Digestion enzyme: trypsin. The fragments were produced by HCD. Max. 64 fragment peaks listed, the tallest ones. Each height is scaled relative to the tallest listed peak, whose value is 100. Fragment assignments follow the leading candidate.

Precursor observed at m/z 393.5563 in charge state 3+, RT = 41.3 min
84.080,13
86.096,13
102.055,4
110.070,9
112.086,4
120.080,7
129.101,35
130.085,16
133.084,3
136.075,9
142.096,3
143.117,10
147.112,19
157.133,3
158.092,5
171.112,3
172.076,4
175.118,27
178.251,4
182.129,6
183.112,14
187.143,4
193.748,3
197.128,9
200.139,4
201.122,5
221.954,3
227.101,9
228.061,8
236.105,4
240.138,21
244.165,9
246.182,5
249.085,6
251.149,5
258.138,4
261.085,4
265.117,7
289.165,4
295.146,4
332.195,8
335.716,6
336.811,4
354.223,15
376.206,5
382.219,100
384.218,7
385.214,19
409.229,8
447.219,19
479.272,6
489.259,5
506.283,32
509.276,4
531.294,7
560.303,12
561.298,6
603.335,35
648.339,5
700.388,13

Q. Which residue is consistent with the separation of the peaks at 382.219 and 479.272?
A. Difference 97.053, in line with proline (P) (residue mass 97.053).

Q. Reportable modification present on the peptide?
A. No reportable modification.

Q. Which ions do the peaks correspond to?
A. 175.118 is y1, 409.229 is y3, 506.283 is y4, 603.335 is y5, 700.388 is y6, 382.219 is b4, 479.272 is b5, 240.138 is b5²⁺, 158.092 is y1-NH3, 489.259 is y4-NH3, 354.223 is a4, 110.070 is immonium H, 112.086 is immonium R-NH3

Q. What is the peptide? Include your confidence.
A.
- RGPAPPPPPHR (99%)

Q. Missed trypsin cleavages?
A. Uncut after R1; total 1.

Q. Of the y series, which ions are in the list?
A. y1, y3, y4, y5 and y6.

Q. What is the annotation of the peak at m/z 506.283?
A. The peak at m/z 506.283 comes from y4, that is, the last 4 residues (PPHR), charge 1+.

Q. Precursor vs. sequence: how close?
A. m/z (calc) = 393.5562; error = +0.2 ppm.